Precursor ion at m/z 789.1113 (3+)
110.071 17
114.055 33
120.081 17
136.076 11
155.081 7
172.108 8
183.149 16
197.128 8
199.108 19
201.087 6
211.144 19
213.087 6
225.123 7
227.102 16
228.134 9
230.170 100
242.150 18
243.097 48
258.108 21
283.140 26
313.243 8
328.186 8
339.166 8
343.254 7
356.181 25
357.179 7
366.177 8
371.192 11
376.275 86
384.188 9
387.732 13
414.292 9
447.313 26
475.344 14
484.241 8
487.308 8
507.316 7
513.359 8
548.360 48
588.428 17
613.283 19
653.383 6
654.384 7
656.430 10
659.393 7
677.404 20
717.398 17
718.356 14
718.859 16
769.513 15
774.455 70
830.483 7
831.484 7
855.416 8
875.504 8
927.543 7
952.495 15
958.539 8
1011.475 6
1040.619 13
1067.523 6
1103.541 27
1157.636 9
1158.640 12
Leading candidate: K[TMT6plex]QGLLPLTFADPSDYNK[TMT6plex]
Chance of being right: 0.80
Measured neutral mass: 2364.312 Da
Explained peaks: 120.081 immonium F, 136.076 immonium Y, 230.170 whole tag, 376.275 y1, 653.383 y3, 656.430 b4, 769.513 b5, 952.495 y6, 1067.523 y7

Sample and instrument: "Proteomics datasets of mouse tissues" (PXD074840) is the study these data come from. The sample originates from Mus musculus. Sample conditions: strain: C57BL/6N; sex: male and female mixed in TMT set. The enzyme used for digestion was trypsin. Fragmentation by HCD; spectra measured on Orbitrap Exploris 240.